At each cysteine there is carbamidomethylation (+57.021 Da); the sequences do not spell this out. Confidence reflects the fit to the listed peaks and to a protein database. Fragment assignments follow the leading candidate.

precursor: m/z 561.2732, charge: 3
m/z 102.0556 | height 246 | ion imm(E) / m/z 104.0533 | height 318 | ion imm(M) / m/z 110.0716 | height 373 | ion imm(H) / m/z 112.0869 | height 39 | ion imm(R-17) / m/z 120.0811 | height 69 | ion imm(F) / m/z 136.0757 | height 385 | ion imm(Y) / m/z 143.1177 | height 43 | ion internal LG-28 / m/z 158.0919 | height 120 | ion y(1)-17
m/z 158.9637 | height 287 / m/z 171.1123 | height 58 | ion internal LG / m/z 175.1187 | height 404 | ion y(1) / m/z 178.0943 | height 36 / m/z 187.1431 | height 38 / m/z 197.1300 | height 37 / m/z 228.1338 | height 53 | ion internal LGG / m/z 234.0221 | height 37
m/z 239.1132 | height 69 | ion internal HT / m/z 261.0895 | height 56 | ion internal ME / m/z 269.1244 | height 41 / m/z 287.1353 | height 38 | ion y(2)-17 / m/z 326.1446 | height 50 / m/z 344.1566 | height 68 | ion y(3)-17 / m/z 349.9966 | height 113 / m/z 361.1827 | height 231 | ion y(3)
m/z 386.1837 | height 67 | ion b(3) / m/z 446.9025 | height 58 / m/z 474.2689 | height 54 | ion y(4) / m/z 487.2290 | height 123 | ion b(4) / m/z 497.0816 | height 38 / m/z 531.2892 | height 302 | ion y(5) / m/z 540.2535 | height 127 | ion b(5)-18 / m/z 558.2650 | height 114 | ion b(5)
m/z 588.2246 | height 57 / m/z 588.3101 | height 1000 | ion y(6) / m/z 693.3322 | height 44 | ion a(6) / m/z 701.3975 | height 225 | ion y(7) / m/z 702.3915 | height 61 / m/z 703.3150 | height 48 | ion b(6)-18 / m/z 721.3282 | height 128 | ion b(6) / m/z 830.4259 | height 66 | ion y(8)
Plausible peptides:
- TFHTAYMELGGLGER | 0.99
Monoisotopic mass: 1680.7930 Da | Species: Homo sapiens

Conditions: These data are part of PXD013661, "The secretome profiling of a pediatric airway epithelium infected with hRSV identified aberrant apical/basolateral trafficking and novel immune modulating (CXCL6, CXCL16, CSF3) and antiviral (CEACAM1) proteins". The analysed material came from Homo sapiens. TCA/acetone precipitation, RapiGest, reduction/alkylation, trypsin digestion, C18 stage-tip desalting; nanoLC (C18, 90 min gradient) on Q Exactive, data-dependent HCD, label-free. Experimental condition: material: well-differentiated pediatric bronchial epithelial cell culture secretome; time: 96 hours post-infection. Digestion enzyme: trypsin. Instrument: Q Exactive, HCD.